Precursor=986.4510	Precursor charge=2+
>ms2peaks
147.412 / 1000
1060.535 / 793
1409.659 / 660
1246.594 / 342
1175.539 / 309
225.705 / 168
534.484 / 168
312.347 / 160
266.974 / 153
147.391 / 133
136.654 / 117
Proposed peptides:
1) SAEQFYADSPFYMFIR | 0.90
PTMs: none
Chemical formula: C93H126N20O26S
Calculated mass: 1970.8873 Da
Precursor error: +0.1 ppm
Explained intensity: 53%
Bond coverage: 4 of 15
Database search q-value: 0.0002
Taxon: Trichoplusia ni
Measured neutral mass: 1970.887 Da
Stretches of unproven order: S1-F5, S9-R16
Ions assigned: 1060.535 y8 | 1175.539 y9 | 1246.594 y10 | 1409.659 y11

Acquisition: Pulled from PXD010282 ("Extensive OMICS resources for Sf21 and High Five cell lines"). Species in the dataset: Spodoptera frugiperda and Trichoplusia ni. Protease used: trypsin. Fragment m/z values are singly charged equivalents where a charge could be assigned, and as recorded otherwise.